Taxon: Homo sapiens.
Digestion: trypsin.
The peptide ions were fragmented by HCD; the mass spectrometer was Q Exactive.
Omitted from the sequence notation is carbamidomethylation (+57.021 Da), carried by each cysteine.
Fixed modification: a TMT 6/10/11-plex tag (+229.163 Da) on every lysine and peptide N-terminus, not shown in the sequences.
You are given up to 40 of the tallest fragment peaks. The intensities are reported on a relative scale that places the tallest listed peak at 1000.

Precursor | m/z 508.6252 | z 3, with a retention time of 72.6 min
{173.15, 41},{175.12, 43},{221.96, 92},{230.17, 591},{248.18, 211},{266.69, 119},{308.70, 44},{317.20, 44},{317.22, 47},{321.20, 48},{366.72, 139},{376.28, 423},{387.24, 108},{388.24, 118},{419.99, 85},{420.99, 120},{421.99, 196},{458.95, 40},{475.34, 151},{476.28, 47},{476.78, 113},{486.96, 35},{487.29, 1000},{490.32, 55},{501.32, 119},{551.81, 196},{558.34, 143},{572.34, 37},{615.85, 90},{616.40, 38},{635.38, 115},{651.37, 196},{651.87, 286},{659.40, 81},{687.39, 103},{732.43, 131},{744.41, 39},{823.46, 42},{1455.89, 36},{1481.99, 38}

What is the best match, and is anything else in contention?
SAIGEGM[Oxidation]TRK (confidence 99%)

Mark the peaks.
y_1 at 376.28, y_2^2 at 266.69, y_3^2 at 317.22, b_1 at 317.20, b_2 at 388.24, b_3 at 501.32, b_4 at 558.34, b_5 at 687.39, b_6 at 744.41, y_3-NH3 at 616.40, y_3-NH3^2 at 308.70, precursor-CH4SO^3 at 487.29, intact tag at 230.17